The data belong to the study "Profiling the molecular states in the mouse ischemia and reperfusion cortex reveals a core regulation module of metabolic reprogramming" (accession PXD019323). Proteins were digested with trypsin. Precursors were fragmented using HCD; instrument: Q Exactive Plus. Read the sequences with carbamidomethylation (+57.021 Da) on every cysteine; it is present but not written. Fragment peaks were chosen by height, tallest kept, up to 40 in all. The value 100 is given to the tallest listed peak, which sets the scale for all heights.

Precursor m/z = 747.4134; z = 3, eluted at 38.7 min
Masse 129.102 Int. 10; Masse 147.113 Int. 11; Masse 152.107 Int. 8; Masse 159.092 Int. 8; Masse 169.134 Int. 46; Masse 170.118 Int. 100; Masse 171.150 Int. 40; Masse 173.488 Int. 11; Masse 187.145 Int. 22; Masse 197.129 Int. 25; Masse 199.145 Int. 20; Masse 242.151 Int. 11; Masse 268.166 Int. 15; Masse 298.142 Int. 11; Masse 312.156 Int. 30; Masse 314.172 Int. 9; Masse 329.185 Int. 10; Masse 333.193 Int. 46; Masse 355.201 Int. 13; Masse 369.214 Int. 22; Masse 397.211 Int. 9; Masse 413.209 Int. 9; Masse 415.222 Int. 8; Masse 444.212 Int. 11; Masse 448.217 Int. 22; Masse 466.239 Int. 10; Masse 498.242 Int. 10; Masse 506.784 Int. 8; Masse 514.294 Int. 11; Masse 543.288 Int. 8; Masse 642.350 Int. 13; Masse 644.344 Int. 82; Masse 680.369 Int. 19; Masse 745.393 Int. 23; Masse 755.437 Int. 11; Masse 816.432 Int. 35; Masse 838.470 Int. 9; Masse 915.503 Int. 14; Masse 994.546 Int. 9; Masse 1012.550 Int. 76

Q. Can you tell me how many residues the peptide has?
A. The peptide has 20 residues.

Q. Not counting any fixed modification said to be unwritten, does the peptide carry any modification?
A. Yes, it is modified: hydroxyisobutyrylation on K11.

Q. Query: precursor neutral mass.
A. It comes to 2239.218 Da, via (m/z − 1.00728) × 3.

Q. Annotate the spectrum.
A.
mz,ion
147.113,y1 +K
333.193,y2 +W
448.217,y3 +D
644.344,y5 +PV
745.393,y6 +T
816.432,y7 +A
915.503,y8 +V
1012.550,y9 +P
506.784,y9²⁺
199.145,b2 +VV
314.172,b3 +D
514.294,b5 +SL
642.350,b6 +Q
755.437,b7 +L
129.102,y1-H2O
994.546,y9-H2O
838.470,b8-H2O
171.150,a2
169.134,int PV-CO
197.129,int PV
242.151,int LQ
268.166,int PVA
312.156,int PVD
329.185,int SLQ
369.214,int PVAT
413.209,int TPVD
415.222,int VDSL
444.212,int DSLQ
159.092,imm. W

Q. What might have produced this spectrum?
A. {"VVDSLQLTGTK(+86.04)PVATPVDWK": 0.90}

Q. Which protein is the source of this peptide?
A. Peroxiredoxin-6 (Prdx6, O08709), residues 163 to 182.